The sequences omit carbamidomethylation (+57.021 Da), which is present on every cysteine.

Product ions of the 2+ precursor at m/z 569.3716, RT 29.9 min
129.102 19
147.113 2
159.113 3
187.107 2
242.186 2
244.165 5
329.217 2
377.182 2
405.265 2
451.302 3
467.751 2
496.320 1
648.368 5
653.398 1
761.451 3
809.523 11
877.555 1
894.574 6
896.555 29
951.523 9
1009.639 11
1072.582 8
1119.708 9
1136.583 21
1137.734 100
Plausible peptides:
#1 KLSPLKVQPK: 99%
Precursor mass error: +0.5 ppm
Intensity explained: 74%
Bond coverage: 5 of 9
Species: Homo sapiens
Observed mass: 1136.729 Da
Residues whose order the peaks leave open: P4-Q8
Fragment matches:
y1-H2O	129.102
y1	147.113
b2	242.186
y2	244.165
b3	329.217
y7^2	405.265
b9^2	496.320
y7	809.523
b8-NH3	877.555
b8	894.574
y8	896.555
y9	1009.639
precursor	1137.734

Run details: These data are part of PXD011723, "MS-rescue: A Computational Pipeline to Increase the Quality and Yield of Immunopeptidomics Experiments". The sample is from Homo sapiens. The samples were not digested with a protease. The instrument in this experiment was Orbitrap Fusion Lumos.